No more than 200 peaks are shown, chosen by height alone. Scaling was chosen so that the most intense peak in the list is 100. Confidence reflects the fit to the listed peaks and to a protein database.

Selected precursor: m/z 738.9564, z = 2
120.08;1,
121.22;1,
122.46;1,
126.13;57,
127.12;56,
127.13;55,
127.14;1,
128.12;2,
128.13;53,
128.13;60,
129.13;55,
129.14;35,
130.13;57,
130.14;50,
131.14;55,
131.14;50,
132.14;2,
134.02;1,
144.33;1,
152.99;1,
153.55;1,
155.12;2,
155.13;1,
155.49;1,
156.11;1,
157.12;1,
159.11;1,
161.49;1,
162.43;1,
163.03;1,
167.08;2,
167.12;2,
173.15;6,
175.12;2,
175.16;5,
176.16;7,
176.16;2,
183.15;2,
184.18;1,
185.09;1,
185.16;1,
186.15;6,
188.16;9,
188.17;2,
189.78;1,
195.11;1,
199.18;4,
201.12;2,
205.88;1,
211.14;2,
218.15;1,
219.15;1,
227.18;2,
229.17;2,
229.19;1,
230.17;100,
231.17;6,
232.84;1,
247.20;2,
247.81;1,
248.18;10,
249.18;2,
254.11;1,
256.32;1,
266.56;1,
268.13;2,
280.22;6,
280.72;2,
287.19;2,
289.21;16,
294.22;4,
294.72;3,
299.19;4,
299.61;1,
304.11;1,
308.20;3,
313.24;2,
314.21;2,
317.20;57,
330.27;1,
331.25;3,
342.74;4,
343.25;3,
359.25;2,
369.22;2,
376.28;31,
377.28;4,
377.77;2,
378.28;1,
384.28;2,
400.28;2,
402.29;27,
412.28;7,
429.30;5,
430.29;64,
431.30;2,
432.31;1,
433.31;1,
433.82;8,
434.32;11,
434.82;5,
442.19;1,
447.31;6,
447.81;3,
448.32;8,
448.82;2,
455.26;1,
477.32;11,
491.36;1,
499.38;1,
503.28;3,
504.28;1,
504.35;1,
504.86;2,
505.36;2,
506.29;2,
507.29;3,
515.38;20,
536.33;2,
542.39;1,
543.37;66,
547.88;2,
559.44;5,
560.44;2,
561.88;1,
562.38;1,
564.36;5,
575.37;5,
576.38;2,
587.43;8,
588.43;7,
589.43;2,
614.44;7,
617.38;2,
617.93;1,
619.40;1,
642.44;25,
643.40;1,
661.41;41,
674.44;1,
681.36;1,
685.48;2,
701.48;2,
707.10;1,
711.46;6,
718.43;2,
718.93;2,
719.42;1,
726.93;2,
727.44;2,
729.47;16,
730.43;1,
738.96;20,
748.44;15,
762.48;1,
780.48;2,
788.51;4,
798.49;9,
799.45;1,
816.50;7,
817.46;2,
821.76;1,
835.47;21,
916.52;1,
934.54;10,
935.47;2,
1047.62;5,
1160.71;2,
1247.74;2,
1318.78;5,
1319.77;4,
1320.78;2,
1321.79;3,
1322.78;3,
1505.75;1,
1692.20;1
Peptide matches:
1. (tmt)-SLLVSSPSTK(tmt)	99%
Elemental formula: C60[13C]8H119N13[15N]2O20 | Calculated monoisotopic mass: 1475.8965 Da | Matched intensity: 80% | Cleavages seen: 9 of 9 | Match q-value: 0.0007 | From protein: Rho GTPase activating protein 32 (Arhgap32, A0ABK0LN08) | Stretches of unproven order: none
Peak identities:
ion	m/z
whole tag	230.17
b3	543.37
b2	430.29
tag reporter	128.13
tag reporter	130.13
tag reporter	126.13
b1	317.20
tag reporter	127.12
tag reporter	129.13
tag reporter	127.13
tag reporter	131.14
tag reporter	128.13
tag reporter	131.14
tag reporter	130.14
y4	661.41
tag reporter	129.14
y1	376.28
a2	402.29
b4	642.44
y6	835.47
parent^2+	738.96
a3	515.38
b5	729.47
a1	289.21
y5	748.44
y2	477.32
y7	934.54
b6-18	798.49
a4	614.44
b2-18	412.28
b6	816.50
b5-18	711.46
whole tag M+1	231.17
y8	1047.62
y3	564.36
y1 M+1	377.28
internal-LL-28	199.18
a6	788.51
internal-LL	227.18
tag reporter M+1	132.14
y6-18	817.46
a5	701.48
tag reporter	128.12
y9	1160.71
internal-SP-18	167.08
y1-17	359.25
y7-18	916.52
internal-SP	185.09
tag reporter	127.14
y1 M+2	378.28
y4-18	643.40

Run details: Source species: Rattus norvegicus. Conditions of this sample: material: whole brain. Protease used: trypsin. Instrument: Orbitrap Fusion; fragmentation: HCD.